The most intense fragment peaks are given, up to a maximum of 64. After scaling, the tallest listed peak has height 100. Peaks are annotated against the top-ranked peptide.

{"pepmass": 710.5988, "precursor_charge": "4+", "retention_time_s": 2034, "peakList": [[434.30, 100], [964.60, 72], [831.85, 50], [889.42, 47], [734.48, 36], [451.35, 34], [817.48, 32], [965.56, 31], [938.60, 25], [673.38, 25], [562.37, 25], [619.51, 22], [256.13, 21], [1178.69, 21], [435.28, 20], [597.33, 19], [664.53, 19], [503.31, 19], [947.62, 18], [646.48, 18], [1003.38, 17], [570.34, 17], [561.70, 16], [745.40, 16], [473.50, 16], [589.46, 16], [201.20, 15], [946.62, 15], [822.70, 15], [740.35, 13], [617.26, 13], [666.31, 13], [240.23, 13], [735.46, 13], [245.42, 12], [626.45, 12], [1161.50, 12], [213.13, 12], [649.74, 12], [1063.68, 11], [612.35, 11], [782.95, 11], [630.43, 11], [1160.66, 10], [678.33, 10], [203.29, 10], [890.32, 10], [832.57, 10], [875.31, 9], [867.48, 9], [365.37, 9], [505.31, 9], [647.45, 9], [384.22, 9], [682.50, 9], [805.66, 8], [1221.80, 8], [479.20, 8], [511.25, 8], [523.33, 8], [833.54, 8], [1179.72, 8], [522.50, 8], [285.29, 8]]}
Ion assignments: y7+ at 867.48, y13++ at 782.95, y14++ at 831.85, y15++ at 889.42, y16++ at 938.60, y17++ at 1003.38, b1+ at 434.30, b3+ at 562.37, b4+ at 619.51, b5+ at 734.48, b7+ at 964.60, b8+ at 1063.68, b9+ at 1178.69, b6-H2O+ at 817.48, b9-H2O+ at 1160.66, b1+ M+1 at 435.28, b5+ M+1 at 735.46, b7+ M+1 at 965.56, b9+ M+1 at 1179.72
Hits: {"[iTRAQ8plex]-EGAGDTEVDPSEQQPQQHNLSLR": 0.99}
Calculated monoisotopic mass: 2838.3687 Da
Mass error: -0.9 ppm
Intensity explained: 49%
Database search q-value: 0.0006
Precursor neutral mass: 2838.366 Da
Stretches of unproven order: G2-A3, S11-Q16, Q17-R23

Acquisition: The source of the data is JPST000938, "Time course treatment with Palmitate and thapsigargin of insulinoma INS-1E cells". The biological material was derived from Rattus rattus. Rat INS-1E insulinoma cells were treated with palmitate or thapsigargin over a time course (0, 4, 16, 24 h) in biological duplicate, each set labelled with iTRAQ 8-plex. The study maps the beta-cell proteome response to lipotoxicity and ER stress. Recorded for this sample: material: INS-1E insulinoma cells; strain: INS-1E. Digested with trypsin. Acquisition: CID on LTQ Orbitrap Velos. MS2 resolution: low (0.5 m/z tolerance).